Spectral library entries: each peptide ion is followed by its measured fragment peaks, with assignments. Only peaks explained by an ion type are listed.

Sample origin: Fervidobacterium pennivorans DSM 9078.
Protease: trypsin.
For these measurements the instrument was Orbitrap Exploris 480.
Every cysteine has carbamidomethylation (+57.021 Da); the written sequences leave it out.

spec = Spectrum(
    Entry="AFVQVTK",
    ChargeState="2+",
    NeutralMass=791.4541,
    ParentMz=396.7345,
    mass_to_charge=[120.081, 129.102, 130.086, 147.112, 183.112, 191.118, 201.124, 219.113, 228.134, 248.160, 327.203, 347.229, 458.262, 475.283, 517.310, 528.279, 545.304, 574.356, 628.341, 646.352, 721.426],
    intensity=[999, 177, 25, 52, 24, 221, 39, 76, 107, 66, 24, 65, 32, 53, 25, 18, 351, 122, 18, 167, 29],
    label=["imm F", "y1-H2O", "y1-NH3", "y1", "VT-H2O internal", "a2", "VT internal", "b2", "VQ internal", "y2", "VQV internal", "y3", "y4-NH3", "y4", "a5", "b5-NH3", "b5", "y5", "b6-H2O", "b6", "y6"]
)
ID confidence: 0.99

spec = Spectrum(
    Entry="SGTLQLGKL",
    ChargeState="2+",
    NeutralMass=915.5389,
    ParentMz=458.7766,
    mass_to_charge=[132.102, 145.061, 228.098, 246.108, 260.197, 299.207, 317.219, 341.180, 430.305, 469.237, 541.335, 558.364, 671.444, 772.498],
    intensity=[476, 594, 358, 999, 564, 366, 847, 361, 787, 212, 624, 438, 307, 303],
    label=["y1", "b2", "b3-H2O", "b3", "y2", "y3-H2O", "y3", "b4-H2O", "y4", "b5-H2O", "y5-NH3", "y5", "y6", "y7"]
)
ID confidence: 0.99